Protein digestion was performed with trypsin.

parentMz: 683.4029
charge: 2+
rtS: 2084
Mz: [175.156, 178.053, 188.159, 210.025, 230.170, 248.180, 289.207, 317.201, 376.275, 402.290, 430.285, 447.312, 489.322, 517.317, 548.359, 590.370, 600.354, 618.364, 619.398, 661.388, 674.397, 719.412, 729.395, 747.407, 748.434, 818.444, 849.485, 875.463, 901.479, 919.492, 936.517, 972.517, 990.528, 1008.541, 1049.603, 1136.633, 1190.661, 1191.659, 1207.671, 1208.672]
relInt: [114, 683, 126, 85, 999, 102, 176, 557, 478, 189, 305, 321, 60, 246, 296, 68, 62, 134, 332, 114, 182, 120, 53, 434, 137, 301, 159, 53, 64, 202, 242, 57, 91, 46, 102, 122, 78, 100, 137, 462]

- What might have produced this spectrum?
  [TMT6plex]-SLSTEATAK[TMT6plex]
Probability correct: 99%

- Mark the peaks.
  376.28 y1; 447.31 y2; 548.36 y3; 619.40 y4; 748.43 y5; 849.49 y6; 936.52 y7; 1049.60 y8; 317.20 b1; 430.29 b2; 517.32 b3; 618.36 b4; 747.41 b5; 818.44 b6; 919.49 b7; 990.53 b8; 600.35 b4-H2O; 729.40 b5-H2O; 901.48 b7-H2O; 972.52 b8-H2O; 289.21 a1; 402.29 a2; 489.32 a3; 590.37 a4; 719.41 a5; 674.40 p-H2O²⁺; 230.17 intact tag

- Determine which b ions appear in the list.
  b1, b2, b3, b4, b5, b6, b7 and b8.

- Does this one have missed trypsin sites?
  No, none.

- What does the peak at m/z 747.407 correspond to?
  The peak at m/z 747.407 is b5: the first 5 residues (SLSTE), charge 1+.

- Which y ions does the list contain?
  y1, y2, y3, y4, y5, y6, y7 and y8.